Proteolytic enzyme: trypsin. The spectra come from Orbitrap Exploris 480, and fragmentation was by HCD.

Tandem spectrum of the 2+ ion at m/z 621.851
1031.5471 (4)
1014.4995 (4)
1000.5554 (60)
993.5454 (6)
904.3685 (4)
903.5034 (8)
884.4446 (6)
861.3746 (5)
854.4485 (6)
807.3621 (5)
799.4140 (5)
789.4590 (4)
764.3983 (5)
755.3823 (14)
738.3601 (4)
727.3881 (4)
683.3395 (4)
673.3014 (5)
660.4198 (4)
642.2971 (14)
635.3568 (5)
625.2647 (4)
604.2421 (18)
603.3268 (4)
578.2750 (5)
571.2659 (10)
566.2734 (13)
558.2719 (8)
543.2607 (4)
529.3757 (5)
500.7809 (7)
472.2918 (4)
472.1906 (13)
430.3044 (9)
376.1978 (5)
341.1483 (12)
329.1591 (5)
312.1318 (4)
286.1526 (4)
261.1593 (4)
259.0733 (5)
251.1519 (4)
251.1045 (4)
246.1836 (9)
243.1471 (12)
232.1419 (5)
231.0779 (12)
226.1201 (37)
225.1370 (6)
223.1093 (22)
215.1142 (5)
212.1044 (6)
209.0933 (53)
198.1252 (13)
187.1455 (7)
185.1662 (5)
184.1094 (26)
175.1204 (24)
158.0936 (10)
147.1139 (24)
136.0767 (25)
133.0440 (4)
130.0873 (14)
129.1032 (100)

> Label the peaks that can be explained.
y1 +K (147.1139); y2 +V (246.1836); y4 +AL (430.3044); y5 +V (529.3757); y6 +M (660.4198); y7 +E (789.4590); y8 +N (903.5034); y9 +P (1000.5554); y9^2 (500.7809); b2 +NK (243.1471); b8 (884.4446); y1-H2O (129.1032); y1-NH3 (130.0873); b2-H2O (225.1370); b2-NH3 (226.1201); internal PNE (341.1483); internal PNEM (472.1906); internal PNEMVA (642.2971)

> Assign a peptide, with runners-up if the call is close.
NKPNEMVALVK
Certainty: 99%

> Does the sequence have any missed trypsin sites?
Zero missed sites.

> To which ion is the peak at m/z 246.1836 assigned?
The annotation at m/z 246.1836 is y2, which stands for the last 2 residues (VK), charge 1+.

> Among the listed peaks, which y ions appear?
y1, y2, y4, y5, y6, y7, y8 and y9.

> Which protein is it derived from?
Apolipophorins (A0A8R2AHC4), residues 1064 to 1074 (other genes whose proteins hold it: 2).